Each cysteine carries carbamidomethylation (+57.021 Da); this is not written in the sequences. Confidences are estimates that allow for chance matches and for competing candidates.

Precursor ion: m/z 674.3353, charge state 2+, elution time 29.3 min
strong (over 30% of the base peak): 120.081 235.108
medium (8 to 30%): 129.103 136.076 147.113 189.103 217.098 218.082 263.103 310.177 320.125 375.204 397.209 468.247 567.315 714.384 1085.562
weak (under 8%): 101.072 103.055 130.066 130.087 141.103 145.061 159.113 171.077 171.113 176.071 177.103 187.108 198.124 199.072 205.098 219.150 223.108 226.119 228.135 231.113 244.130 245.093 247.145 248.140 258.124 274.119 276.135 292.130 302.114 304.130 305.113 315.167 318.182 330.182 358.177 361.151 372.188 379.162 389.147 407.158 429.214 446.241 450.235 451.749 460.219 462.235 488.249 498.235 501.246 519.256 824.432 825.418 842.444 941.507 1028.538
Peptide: N[Deamidated]FGSVQFVASYK
Conf.: 99%
Mods: deamidation on N1
Formula: C63H90N14O19
Monoisotopic mass: 1346.6507 Da
Error: +4.0 ppm
Matched intensity: 83%
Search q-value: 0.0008
Protein match: Lactadherin (MFGE8, Q08431)
Location: 309-320
Organism: Homo sapiens
Ions assigned:
235.108 a2
120.081 immonium F
263.103 b2
468.247 y4
147.113 y1
397.209 y3
714.384 y6
136.076 immonium Y
567.315 y5
310.177 y2
129.103 y1-H2O
1085.562 y10
375.204 int. VQF
320.125 b3
130.087 y1-NH3
226.119 int. GSV-H2O
228.135 int. VQ
842.444 y7
825.418 y7-NH3
389.147 b4-H2O
276.135 int. QF
159.113 int. SV-CO
248.140 int. QF-CO
247.145 int. FV
450.235 y4-H2O
101.072 immonium Q
315.167 int. SVQ
941.507 y8
145.061 int. GS
1028.538 y9
205.098 int. FG
446.241 int. QFVA
219.150 int. FV-CO
372.188 int. GSVQ
318.182 int. FVA
407.158 b4
379.162 a4
292.130 a3
462.235 int. SVQF
187.108 int. SV
824.432 y7-H2O
244.130 int. GSV
302.114 b3-H2O
171.113 int. VA
245.093 b2-H2O
177.103 int. FG-CO

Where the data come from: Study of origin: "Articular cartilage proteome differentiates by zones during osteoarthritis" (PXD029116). The sample originates from Homo sapiens. Protease used: trypsin. Spectrometer: Q Exactive.